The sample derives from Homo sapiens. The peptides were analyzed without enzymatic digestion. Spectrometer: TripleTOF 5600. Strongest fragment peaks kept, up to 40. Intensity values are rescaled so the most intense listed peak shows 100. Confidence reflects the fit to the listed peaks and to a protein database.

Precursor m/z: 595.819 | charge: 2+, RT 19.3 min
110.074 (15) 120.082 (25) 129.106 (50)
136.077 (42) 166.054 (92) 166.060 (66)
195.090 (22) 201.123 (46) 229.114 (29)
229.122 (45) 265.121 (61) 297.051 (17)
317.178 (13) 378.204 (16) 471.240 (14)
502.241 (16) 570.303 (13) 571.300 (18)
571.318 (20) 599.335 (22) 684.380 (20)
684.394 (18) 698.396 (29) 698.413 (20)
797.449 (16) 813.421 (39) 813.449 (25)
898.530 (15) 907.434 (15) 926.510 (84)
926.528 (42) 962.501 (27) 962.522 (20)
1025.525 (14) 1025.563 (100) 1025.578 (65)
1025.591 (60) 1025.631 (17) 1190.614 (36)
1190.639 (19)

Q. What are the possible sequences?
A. VEVKDIELVM[Oxidation]
Reliability: near certain
Close rivals: none in contention

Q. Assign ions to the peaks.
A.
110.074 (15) [unknown] 120.082 (25) [unknown] 129.106 (50) [unknown]
136.077 (42) [unknown] 166.054 (92) [y1] 166.060 (66) [unknown]
195.090 (22) [unknown] 201.123 (46) [a2] 229.114 (29) [unknown]
229.122 (45) [b2] 265.121 (61) [y2] 297.051 (17) [unknown]
317.178 (13) [unknown] 378.204 (16) [y3] 471.240 (14) [unknown]
502.241 (16) [unknown] 570.303 (13) [unknown] 571.300 (18) [b5]
571.318 (20) [unknown] 599.335 (22) [unknown] 684.380 (20) [unknown]
684.394 (18) [b6] 698.396 (29) [unknown] 698.413 (20) [unknown]
797.449 (16) [unknown] 813.421 (39) [unknown] 813.449 (25) [b7]
898.530 (15) [a8] 907.434 (15) [unknown] 926.510 (84) [unknown]
926.528 (42) [b8] 962.501 (27) [unknown] 962.522 (20) [y8]
1025.525 (14) [unknown] 1025.563 (100) [unknown] 1025.578 (65) [unknown]
1025.591 (60) [b9] 1025.631 (17) [unknown] 1190.614 (36) [unknown]
1190.639 (19) [prec]

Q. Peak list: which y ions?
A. y1, y2, y3 and y8.